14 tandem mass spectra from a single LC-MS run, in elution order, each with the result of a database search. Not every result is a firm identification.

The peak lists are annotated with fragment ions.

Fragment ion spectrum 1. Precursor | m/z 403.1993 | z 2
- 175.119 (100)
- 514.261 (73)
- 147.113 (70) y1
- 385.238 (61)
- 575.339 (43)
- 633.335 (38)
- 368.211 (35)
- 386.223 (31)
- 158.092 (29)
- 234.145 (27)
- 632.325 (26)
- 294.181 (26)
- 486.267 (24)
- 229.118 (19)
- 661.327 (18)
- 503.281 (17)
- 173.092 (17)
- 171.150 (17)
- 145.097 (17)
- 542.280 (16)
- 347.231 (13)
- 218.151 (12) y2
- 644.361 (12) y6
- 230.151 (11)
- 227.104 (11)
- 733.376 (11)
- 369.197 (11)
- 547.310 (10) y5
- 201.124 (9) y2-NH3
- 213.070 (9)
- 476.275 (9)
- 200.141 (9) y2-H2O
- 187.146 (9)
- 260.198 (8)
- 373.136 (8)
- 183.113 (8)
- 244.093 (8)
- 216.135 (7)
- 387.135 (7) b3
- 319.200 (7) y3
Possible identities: {"C(cam)PEVTAK at M+1": "fairly confident, 90%"}
Calculated mass: 803.3847 Da | Explained intensity: 15% | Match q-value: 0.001 | Measured neutral mass: 804.384 Da (M+1 peak)

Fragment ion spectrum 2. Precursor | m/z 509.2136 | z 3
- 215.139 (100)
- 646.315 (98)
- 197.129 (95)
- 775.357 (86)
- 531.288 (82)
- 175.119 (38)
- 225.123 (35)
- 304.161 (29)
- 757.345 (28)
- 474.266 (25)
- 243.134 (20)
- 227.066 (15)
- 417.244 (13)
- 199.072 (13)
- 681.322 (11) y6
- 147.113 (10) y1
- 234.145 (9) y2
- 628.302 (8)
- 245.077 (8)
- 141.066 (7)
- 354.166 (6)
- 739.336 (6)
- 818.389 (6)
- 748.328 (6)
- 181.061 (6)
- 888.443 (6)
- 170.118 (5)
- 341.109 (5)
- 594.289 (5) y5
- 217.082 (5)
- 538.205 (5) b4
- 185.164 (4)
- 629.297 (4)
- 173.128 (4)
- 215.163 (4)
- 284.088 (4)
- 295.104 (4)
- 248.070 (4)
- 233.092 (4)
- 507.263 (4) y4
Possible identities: {"C(pyrocam)KHEFC(cam)SSC(cam)ISK": "doubtful, 35%"}
Measured neutral mass: 1524.619 Da

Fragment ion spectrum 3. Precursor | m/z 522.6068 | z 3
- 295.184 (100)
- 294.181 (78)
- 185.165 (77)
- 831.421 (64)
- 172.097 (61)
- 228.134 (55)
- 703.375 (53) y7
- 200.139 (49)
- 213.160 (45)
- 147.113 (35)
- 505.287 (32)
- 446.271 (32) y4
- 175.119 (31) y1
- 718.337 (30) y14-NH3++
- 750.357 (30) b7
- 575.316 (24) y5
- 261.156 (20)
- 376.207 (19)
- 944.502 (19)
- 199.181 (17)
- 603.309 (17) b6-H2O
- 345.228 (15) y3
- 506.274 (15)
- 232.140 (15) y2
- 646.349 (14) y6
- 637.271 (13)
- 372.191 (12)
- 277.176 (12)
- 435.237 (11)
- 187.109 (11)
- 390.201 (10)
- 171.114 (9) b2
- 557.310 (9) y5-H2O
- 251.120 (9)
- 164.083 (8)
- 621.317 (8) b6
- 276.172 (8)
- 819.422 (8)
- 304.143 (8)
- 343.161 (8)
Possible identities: {"IGNH(cam)AAEIGAETIGR": "tentative, 45%", "(cam)-IGNHAAEIGAETIGR": "doubtful, 35%"}
Same sequence; the site is what is uncertain.
Taxon: Rattus norvegicus | Measured neutral mass: 1564.799 Da

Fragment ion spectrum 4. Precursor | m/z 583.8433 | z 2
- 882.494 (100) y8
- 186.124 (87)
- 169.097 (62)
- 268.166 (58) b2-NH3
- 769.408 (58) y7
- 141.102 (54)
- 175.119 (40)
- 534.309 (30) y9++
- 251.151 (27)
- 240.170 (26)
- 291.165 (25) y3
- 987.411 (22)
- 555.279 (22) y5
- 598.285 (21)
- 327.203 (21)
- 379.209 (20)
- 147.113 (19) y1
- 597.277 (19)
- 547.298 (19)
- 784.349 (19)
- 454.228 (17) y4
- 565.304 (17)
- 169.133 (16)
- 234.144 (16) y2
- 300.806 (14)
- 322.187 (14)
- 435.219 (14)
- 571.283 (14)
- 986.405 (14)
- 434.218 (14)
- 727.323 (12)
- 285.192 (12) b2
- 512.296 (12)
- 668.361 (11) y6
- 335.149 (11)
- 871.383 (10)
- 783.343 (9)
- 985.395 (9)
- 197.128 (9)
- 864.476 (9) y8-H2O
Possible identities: {"VK(cam)LTITYGSK": "fairly confident, 85%"}
Calculated mass: 1165.6707 Da | Explained intensity: 38% | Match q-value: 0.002 | Taxon: Rattus norvegicus | Measured neutral mass: 1165.672 Da

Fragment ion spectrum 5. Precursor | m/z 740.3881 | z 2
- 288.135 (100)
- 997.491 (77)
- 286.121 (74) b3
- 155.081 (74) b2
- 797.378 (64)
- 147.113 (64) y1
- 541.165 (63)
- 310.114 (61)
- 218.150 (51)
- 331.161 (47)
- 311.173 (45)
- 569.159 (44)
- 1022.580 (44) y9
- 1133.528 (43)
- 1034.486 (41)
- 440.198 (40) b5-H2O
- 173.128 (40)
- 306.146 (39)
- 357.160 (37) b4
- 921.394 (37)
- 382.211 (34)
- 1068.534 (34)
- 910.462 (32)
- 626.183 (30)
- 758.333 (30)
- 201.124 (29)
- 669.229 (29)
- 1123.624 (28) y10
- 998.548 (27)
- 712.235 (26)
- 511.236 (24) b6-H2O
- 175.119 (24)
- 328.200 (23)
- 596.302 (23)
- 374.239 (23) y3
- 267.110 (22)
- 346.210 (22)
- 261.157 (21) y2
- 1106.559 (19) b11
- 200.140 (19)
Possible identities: {"(+26)-AGMATAQAQHLLNK": "fairly confident, 85%"}
Calculated mass: 1478.7664 Da | Explained intensity: 28% | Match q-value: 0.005 | Taxon: Rattus norvegicus | Measured neutral mass: 1478.762 Da

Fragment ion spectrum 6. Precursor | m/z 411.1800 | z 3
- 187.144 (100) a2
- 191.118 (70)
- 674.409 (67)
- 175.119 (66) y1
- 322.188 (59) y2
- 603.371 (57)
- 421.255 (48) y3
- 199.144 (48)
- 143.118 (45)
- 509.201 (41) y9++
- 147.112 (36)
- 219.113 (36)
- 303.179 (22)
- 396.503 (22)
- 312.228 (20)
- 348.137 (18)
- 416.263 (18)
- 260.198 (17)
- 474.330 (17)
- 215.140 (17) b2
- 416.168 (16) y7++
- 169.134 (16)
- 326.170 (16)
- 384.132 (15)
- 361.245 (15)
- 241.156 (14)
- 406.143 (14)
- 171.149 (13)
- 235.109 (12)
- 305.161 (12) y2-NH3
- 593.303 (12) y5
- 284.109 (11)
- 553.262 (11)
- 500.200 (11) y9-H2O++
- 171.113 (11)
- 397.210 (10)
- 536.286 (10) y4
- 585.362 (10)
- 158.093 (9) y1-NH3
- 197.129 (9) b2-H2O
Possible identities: {"TLADAEGDVFR with a calcium ion in place of two protons (+37.947 Da) (unlocalised)": "fairly confident, 90%"}
Taxon: Rattus norvegicus | Measured neutral mass: 1230.518 Da

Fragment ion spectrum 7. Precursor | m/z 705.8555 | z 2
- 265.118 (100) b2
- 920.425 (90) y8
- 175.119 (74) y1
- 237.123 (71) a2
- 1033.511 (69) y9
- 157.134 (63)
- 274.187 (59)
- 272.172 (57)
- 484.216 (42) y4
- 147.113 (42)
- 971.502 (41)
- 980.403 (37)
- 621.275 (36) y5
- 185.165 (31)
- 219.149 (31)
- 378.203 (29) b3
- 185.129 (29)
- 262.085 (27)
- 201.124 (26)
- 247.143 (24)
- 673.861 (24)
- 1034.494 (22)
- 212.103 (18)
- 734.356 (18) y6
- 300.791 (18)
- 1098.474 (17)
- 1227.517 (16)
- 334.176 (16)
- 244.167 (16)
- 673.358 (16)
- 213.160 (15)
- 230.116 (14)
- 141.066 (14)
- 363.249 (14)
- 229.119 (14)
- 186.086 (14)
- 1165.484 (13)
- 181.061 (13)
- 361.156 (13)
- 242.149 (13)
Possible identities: {"TYIIGELHPD(-h2o)DR": "tentative, 45%", "TYIIGELHPDD(-h2o)R": "tentative, 45%"}
Same sequence; the site is what is uncertain.
Measured neutral mass: 1409.696 Da

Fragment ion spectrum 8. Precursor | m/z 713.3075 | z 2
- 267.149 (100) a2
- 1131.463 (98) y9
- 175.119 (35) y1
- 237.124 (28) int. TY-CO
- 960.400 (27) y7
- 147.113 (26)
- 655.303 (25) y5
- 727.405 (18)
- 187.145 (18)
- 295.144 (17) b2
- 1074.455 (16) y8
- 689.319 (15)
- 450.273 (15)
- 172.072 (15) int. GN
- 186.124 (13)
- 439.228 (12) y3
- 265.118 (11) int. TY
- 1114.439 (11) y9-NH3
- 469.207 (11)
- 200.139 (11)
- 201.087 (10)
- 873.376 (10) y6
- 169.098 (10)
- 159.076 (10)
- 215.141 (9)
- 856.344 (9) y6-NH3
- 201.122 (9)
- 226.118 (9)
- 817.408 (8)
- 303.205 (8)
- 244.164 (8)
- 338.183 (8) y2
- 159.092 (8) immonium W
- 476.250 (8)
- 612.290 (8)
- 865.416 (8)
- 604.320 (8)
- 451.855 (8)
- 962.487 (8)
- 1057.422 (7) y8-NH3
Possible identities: {"FFGNSW(diox)SETYR": "fairly confident, 90%"}
Calculated mass: 1424.5997 Da | Explained intensity: 63% | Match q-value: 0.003 | Taxon: Rattus norvegicus | Measured neutral mass: 1424.600 Da

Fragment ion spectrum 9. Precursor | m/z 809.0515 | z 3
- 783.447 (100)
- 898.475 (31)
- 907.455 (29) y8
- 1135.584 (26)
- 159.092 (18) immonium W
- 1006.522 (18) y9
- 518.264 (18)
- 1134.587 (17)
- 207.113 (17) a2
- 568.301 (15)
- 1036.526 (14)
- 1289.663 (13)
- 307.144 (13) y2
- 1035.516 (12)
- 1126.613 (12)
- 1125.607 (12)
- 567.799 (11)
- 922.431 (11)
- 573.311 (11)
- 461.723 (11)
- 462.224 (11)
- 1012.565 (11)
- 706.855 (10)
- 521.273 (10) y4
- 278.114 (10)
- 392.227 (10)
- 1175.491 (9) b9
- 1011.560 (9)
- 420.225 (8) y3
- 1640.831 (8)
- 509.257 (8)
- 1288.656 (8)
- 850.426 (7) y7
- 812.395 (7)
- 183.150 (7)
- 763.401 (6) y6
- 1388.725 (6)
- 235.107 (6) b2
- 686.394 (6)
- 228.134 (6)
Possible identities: {"AYWQVHM(ox)DQLEVGSELTLC(cam)K at M+2": "fairly confident, 85%", "AYW(ox)QVHMDQLEVGSELTLC(cam)K at M+2": "doubtful, 15%"}
Same sequence; the site is what is uncertain.
Calculated mass: 2422.1297 Da | Explained intensity: 25% | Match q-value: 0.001 | Taxon: Rattus norvegicus | Measured neutral mass: 2424.133 Da (M+2 peak)

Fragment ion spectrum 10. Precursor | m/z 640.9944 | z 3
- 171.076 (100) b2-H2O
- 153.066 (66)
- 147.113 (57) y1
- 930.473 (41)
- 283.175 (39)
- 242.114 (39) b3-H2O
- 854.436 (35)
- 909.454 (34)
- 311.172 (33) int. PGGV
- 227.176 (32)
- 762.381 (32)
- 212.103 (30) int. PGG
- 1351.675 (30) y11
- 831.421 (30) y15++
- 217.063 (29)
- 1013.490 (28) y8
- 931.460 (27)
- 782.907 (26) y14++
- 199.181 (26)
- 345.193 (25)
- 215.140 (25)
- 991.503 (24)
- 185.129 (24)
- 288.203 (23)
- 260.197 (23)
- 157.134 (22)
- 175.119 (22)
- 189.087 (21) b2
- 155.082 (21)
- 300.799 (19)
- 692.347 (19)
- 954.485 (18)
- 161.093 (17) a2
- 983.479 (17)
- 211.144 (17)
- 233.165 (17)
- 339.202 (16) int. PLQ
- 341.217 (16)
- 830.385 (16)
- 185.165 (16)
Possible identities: {"TSAPGGVPLQPQELEFTK, carrying a sodium ion in place of a proton (+21.982 Da) at an undetermined site": "tentative, 40%"}
Measured neutral mass: 1919.961 Da

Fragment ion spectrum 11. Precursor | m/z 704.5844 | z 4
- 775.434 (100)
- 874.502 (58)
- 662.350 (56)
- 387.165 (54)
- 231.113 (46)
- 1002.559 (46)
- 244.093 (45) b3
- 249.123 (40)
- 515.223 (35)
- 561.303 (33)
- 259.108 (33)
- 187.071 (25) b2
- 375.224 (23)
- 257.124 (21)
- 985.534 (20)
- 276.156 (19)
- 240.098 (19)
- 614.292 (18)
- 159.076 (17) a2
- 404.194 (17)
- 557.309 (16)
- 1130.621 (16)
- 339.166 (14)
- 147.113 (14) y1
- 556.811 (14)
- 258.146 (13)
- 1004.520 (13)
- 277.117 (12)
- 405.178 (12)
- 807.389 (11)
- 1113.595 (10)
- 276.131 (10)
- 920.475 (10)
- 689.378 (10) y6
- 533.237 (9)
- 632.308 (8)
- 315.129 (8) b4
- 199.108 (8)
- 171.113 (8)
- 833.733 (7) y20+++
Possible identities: {"DAGAPTFM(ox)YEFEYRPSFVSAMRPK at M+2": "tentative, 50%"}
Measured neutral mass: 2814.308 Da (M+2 peak)

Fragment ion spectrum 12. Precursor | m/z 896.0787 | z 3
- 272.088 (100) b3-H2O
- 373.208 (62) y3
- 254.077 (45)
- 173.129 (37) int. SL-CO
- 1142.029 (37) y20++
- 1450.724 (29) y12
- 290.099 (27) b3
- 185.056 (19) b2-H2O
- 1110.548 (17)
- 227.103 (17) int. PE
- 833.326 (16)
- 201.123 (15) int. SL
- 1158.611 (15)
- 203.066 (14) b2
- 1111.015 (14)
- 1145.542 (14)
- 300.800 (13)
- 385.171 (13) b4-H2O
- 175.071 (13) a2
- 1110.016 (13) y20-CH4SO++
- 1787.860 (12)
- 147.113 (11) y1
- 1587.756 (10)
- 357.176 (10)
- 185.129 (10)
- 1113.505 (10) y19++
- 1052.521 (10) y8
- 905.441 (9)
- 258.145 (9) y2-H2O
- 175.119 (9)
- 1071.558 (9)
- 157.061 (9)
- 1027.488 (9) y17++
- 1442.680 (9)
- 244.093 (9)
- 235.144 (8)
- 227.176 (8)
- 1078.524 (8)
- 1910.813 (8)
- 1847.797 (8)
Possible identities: {"DSSLGGDYM(ox)GVHPMGLFWSMKPEK at M+1": "fairly confident, 85%"}
Calculated mass: 2684.2073 Da | Explained intensity: 62% | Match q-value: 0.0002 | Taxon: Rattus norvegicus | Measured neutral mass: 2685.214 Da (M+1 peak)

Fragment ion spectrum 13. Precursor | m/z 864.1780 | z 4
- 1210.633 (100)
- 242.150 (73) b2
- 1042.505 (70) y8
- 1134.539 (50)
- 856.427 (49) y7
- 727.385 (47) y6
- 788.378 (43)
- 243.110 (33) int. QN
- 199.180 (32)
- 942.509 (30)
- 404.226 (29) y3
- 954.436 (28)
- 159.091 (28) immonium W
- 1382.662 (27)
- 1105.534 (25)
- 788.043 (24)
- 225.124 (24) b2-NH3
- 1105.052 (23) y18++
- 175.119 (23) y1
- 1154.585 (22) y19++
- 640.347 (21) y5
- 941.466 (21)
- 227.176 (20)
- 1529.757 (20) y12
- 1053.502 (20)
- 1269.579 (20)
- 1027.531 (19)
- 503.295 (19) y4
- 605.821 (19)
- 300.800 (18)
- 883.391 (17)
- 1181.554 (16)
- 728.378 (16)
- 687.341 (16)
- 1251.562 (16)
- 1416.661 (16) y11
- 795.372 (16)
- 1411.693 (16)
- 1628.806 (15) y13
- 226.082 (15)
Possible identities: {"LQNQM(ox)SGQQLVEQSHVVLC(cam)TLWESHVTQR at M+2": "leaning, 75%"}
Measured neutral mass: 3452.683 Da (M+2 peak)

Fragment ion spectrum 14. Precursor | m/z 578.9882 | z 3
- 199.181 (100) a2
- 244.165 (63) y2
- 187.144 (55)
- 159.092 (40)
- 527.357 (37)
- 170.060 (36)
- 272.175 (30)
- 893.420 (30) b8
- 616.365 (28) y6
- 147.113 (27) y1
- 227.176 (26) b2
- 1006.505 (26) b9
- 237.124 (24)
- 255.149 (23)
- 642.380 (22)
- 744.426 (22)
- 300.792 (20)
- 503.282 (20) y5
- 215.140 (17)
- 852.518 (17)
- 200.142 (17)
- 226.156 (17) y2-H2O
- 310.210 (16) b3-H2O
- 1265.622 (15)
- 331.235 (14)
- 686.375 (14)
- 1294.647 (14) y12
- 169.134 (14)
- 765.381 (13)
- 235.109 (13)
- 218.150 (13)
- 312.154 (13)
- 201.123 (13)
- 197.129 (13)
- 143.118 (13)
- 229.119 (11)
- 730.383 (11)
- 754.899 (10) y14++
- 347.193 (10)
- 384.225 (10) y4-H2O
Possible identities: {"IITLEEGDLILTGTPK plus a sodium ion in place of a proton (+21.982 Da), site not determined": "fairly confident, 90%"}
Taxon: Rattus norvegicus | Measured neutral mass: 1733.943 Da

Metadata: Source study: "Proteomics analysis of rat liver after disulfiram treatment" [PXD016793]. This sample is of Rattus norvegicus origin. The sample: strain: Sprague-Dawley; material: liver; treatment: disulfiram; dose: 100 mg/kg body weight; medium: standard diet; time: 12 weeks. Cleaved with trypsin. Which instrument and fragmentation? Q Exactive and HCD.